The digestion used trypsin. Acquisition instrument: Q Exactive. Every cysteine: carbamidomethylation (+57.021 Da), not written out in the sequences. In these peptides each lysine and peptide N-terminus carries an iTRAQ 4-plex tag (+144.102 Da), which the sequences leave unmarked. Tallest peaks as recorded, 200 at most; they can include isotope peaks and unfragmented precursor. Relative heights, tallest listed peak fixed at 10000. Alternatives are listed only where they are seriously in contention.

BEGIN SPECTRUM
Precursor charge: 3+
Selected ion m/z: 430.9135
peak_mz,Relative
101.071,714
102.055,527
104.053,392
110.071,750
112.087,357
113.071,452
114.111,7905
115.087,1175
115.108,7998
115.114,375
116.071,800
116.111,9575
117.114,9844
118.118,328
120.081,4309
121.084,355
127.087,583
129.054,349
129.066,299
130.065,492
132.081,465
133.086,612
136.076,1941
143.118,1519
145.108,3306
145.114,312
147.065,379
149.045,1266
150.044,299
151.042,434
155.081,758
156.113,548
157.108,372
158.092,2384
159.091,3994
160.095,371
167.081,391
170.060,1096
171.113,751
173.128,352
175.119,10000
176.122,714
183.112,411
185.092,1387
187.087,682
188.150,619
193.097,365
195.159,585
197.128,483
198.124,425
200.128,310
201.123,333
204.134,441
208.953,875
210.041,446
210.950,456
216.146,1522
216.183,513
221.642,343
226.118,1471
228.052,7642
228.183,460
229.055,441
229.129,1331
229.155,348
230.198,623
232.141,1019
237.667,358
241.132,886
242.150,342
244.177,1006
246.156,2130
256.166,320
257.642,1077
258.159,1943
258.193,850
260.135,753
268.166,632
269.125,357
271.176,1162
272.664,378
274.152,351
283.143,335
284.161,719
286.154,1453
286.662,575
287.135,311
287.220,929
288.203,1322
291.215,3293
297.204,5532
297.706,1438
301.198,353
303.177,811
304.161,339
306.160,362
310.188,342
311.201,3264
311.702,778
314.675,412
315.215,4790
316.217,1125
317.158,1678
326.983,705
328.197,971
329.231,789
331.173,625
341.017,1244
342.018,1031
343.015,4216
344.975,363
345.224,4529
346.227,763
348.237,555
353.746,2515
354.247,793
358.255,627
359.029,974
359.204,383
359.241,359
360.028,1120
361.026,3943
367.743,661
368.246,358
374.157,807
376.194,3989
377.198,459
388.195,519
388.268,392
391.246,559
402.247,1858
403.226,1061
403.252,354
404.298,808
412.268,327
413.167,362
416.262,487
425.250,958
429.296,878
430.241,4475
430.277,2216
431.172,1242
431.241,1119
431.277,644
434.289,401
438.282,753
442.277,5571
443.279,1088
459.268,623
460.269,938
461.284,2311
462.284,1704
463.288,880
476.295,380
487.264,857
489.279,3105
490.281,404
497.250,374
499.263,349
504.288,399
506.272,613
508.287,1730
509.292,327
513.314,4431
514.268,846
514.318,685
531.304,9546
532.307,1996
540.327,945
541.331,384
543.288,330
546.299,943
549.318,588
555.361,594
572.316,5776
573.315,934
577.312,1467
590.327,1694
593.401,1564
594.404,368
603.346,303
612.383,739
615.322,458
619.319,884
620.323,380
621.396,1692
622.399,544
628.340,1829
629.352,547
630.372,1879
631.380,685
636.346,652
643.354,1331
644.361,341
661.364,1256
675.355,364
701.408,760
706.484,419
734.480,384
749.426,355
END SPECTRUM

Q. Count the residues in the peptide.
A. A total of 11 residues.

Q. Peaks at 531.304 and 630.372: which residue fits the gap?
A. Observed difference: 99.068. Matching residue: valine (V). Residue mass: 99.068.

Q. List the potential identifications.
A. SSGLTAVWVAR
ID confidence: very strong, 99%

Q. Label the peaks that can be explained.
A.
* 175.119 = y1
* 246.156 = y2
* 345.224 = y3
* 531.304 = y4
* 630.372 = y5
* 701.408 = y6
* 232.141 = b1
* 376.194 = b3
* 489.279 = b4
* 590.327 = b5
* 661.364 = b6
* 157.108 = y1-H2O
* 158.092 = y1-NH3
* 229.129 = y2-NH3
* 328.197 = y3-NH3
* 257.642 = y4-NH3 2+
* 572.316 = b5-H2O
* 643.354 = b6-H2O
* 461.284 = a4
* 112.087 = imm R-NH3
* 159.091 = imm W
* 145.108 = whole tag
* 114.111 = reporter ion
* 115.108 = reporter ion
* 115.114 = reporter ion
* 116.111 = reporter ion
* 117.114 = reporter ion
* 118.118 = reporter ion iso1
* 160.095 = imm W iso1
* 176.122 = y1 iso1
* 346.227 = y3 iso1
* 377.198 = b3 iso1
* 490.281 = b4 iso1
* 532.307 = y4 iso1
* 573.315 = b5-H2O iso1
* 631.380 = y5 iso1
* 644.361 = b6-H2O iso1

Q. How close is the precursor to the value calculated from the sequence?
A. Against the calculated m/z of 430.9144, the error is -2.1 ppm.

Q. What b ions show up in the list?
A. b1, b3, b4, b5 and b6.